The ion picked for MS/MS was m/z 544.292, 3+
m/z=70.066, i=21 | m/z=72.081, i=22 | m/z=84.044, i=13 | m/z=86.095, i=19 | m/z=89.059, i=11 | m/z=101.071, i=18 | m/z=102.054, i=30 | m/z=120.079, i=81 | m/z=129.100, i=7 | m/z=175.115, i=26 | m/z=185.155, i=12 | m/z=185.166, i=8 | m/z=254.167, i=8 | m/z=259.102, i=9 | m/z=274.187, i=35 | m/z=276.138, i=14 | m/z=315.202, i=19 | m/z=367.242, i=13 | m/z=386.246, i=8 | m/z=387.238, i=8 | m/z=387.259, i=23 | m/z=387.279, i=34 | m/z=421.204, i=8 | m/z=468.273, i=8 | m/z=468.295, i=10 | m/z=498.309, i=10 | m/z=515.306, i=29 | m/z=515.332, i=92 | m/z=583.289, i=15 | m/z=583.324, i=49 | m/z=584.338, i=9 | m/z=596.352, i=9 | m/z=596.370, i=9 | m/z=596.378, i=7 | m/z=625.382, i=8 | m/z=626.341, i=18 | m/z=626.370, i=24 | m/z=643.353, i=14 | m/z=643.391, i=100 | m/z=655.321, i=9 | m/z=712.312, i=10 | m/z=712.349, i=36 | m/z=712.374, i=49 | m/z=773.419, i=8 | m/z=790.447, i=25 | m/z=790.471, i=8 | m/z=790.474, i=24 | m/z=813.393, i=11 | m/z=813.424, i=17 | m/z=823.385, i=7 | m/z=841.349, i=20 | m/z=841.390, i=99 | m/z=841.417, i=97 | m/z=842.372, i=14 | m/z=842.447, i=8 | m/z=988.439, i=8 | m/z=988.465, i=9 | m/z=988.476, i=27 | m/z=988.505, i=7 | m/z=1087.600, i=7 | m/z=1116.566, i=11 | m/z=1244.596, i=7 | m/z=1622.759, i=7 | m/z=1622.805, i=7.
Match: RPLTDEEFQQIVR
Match confidence: 99%
Modifications: none
Molecular formula: C71H115N21O23
Monoisotopic mass: 1629.8475 Da
Matched intensity: 63%
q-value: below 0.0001
Stretches of unproven order: R1-P2
Ion assignments: y5 (643.391), b7 (841.417), y4 (515.332), Imm-F (120.079), b5 (583.324), b6 (712.374), y2 (274.187), y3 (387.279), Imm-E (102.054), b8 (988.476), y1 (175.115), y6 (790.447), y5-17 (626.370), Imm-V (72.081), Imm-P (70.066), Imm-L/I (86.095), Imm-Q (101.071), a7 (813.424), int(FQ) (276.138), Imm-E-18 (84.044), b3 (367.242), b9 (1116.566), y4-17 (498.309), b4 (468.295), y6-17 (773.419), b7^2+ (421.204), b2 (254.167), b10 (1244.596), b7-18 (823.385)

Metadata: Sample conditions: organism: Lactobacillus reuteri; strain: ATCC 23272; material: cell pellet; time: 60 h growth; medium: MRS broth, anaerobic. Proteolysis was carried out with trypsin. MS instrument: TripleTOF 5600.